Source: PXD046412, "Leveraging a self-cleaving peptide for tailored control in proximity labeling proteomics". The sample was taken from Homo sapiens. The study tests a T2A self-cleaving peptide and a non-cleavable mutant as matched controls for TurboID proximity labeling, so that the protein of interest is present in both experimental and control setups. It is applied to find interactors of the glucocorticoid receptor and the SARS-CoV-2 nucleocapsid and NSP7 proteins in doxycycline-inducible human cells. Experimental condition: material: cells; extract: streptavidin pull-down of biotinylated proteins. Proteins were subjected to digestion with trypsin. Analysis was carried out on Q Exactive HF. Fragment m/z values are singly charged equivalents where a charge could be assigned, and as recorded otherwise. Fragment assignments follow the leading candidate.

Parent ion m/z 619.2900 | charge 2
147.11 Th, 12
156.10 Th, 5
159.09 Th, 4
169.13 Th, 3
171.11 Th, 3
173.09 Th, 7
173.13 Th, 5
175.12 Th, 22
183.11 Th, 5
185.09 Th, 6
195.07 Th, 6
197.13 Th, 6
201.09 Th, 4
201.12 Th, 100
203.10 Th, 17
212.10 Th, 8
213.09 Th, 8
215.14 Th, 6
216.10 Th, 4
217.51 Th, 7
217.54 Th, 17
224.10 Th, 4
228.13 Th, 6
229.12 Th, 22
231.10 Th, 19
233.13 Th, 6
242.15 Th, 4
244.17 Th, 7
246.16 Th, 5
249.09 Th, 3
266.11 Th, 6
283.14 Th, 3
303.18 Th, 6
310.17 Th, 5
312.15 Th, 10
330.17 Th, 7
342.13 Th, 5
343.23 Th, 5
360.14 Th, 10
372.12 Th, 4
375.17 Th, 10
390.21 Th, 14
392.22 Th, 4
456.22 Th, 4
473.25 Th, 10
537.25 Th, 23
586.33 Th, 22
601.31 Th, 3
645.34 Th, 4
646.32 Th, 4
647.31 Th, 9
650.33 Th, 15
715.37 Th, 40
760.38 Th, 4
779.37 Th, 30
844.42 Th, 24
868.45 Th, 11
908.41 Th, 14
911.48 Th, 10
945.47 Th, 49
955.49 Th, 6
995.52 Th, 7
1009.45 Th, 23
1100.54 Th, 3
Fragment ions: 201.12 (a2+), 945.47 (y9-CH4SO+), 715.37 (y7-CH4SO+), 779.37 (y7+), 844.42 (y8-CH4SO+), 1009.45 (y9+), 537.25 (y5+), 175.12 (y1+), 229.12 (b2+), 650.33 (y6+), 908.41 (y8+), 390.21 (y4+), 312.15 (b3-H2O+), 473.25 (y5-CH4SO+), 360.14 (TEE internal), 330.17 (b3+), 303.18 (y3+), 342.13 (TEE-H2O internal), 246.16 (y2+), 216.10 (SGA internal)
Candidate: DITEEIM(ox)SGAR, probability 0.99
Elemental formula: C49H84N14O21S
Precursor error: -0.1 ppm
Bond coverage: 9 of 10
Protein match: Eukaryotic translation initiation factor 4 gamma 1 (EIF4G1, Q04637)
Residues: 191-201
Species: Homo sapiens
Measured neutral mass: 1236.565 Da
Order not fixed by the main ion series: D1-I2